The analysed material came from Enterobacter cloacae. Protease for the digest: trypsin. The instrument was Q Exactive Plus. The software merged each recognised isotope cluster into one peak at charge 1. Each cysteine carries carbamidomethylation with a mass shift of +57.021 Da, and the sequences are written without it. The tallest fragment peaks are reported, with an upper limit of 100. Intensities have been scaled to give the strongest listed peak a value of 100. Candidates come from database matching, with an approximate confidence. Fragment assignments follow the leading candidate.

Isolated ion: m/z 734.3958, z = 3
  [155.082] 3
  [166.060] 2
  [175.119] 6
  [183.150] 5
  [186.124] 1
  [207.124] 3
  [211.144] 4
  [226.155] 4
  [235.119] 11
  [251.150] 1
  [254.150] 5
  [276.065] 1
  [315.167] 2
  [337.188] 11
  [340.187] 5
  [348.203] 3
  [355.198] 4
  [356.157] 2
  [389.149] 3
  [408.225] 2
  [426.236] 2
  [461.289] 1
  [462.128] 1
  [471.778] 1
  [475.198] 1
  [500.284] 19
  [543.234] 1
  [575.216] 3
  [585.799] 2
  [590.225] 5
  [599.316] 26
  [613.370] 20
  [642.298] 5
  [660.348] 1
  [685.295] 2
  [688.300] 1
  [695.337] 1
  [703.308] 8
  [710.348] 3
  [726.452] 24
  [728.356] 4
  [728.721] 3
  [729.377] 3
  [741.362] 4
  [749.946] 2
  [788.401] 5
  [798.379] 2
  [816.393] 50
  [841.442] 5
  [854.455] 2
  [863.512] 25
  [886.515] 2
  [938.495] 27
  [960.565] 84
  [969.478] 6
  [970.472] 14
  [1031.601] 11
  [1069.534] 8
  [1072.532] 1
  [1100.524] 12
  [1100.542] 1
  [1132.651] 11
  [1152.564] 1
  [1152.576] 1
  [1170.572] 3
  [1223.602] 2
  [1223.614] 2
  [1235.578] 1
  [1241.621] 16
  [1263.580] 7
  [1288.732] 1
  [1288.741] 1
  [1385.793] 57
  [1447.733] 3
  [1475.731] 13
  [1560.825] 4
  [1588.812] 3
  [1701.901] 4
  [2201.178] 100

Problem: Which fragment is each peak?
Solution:
ion	m/z
y1 +R	175.119
y4 +PVE	500.284
y5 +I	613.370
y6 +I	726.452
y7 +H	863.512
y8 +P	960.565
y9 +A	1031.601
y10 +T	1132.651
y12 +GV	1288.741
y13 +P	1385.793
y14++ +I	749.946
b2 +KG	186.124
b3 +E	315.167
b4 +C	475.198
b5 +D	590.225
b6 +L	703.308
b7 +I	816.393
b9 +PG	970.472
b10 +V	1069.534
b11++ +T	585.799
b12 +A	1241.621
b14 +PH	1475.731
b15 +I	1588.812
b16 +I	1701.901
y8-H2O++	471.778
b6-H2O	685.295
b7-H2O	798.379
b11-H2O	1152.576
b12-H2O	1223.614
a7	788.401
a14	1447.733
a15	1560.825
prec-NH3+++	728.721
prec	2201.178
int. PG	155.082
int. IP-CO	183.150
int. PH-CO	207.124
int. IP	211.144
int. PH	235.119
int. HI	251.150
int. PGV	254.150
int. CD	276.065
int. PHI	348.203
int. PGVT	355.198
int. CDL	389.149
int. PGVTA	426.236
int. PHII	461.289
int. GECD	462.128

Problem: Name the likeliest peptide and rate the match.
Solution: KGECDLIPGVTAPHIIPVER [0.99]

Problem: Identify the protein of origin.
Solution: nitrate reductase (quinone) (narG, A0A0M7FS74), residues 872 to 891 (other genes whose proteins hold it: 6).

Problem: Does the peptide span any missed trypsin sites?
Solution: Cleavage was missed after K1, for a total of 1.

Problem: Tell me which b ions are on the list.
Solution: b2, b3, b4, b5, b6, b7, b9, b10, b11, b12, b14, b15 and b16.